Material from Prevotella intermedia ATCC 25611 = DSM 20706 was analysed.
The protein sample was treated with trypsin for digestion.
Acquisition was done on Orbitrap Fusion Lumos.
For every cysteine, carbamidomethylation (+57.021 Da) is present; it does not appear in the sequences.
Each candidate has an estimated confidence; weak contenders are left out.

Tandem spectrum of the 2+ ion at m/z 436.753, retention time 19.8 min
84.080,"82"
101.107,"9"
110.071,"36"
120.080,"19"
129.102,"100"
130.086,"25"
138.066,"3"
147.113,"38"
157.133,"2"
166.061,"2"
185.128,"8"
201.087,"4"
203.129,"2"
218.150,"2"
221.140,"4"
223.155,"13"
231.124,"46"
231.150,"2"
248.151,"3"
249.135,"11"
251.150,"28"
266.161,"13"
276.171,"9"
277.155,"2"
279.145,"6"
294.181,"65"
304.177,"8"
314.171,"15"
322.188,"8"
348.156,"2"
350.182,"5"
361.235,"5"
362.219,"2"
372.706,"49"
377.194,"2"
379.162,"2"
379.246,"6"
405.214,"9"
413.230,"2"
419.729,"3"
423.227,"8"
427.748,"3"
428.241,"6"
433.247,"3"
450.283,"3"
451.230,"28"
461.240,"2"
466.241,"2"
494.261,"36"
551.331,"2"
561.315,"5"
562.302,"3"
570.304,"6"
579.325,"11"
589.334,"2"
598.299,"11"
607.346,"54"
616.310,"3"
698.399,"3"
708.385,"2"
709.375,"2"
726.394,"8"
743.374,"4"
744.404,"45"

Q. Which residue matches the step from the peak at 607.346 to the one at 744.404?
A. The step is 137.058; histidine (H) has residue mass 137.059 and matches it.

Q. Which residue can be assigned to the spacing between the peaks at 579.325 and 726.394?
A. A gap of 147.069 fits phenylalanine (F), residue mass 147.068.

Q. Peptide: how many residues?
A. Residue count: 7.

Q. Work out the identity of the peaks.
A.
* 129.102 = y1-H2O
* 84.080 = immonium K-NH3
* 294.181 = y2
* 607.346 = y5
* 372.706 = y6++
* 744.404 = y6
* 147.113 = y1
* 110.071 = immonium H
* 494.261 = y4
* 451.230 = int. HLAE
* 251.150 = int. HL
* 130.086 = y1-NH3
* 120.080 = immonium F
* 314.171 = int. LAE
* 266.161 = b2
* 223.155 = int. HL-CO
* 249.135 = b2-NH3
* 579.325 = b5
* 405.214 = y3-H2O
* 276.171 = y2-H2O
* 101.107 = a1
* 726.394 = b6
* 304.177 = y5++
* 423.227 = y3
* 322.188 = int. HLA
* 185.128 = int. LA
* 428.241 = precursor-NH3++
* 379.246 = b3
* 361.235 = b3-H2O
* 561.315 = b5-H2O
* 201.087 = int. AE
* 427.748 = precursor-H2O++
* 450.283 = b4
* 248.151 = b2-H2O
* 562.302 = b5-NH3
* 698.399 = a6
* 461.240 = int. LAEF
* 348.156 = int. AEF
* 551.331 = a5
* 708.385 = b6-H2O
* 277.155 = y2-NH3
* 589.334 = y5-H2O
* 362.219 = b3-NH3
* 157.133 = int. LA-CO

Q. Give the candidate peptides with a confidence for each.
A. KHLAEFK, 0.99

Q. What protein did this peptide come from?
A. Large ribosomal subunit protein uL3 (rplC, A0A0S3UJT6), residues 77 to 83.

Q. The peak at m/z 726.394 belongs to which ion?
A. Ion b6 is the peak at m/z 726.394: the first 6 residues (KHLAEF), charge 1+.

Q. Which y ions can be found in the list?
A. y1, y2, y3, y4, y5 and y6.

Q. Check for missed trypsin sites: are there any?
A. n = 1; after K1.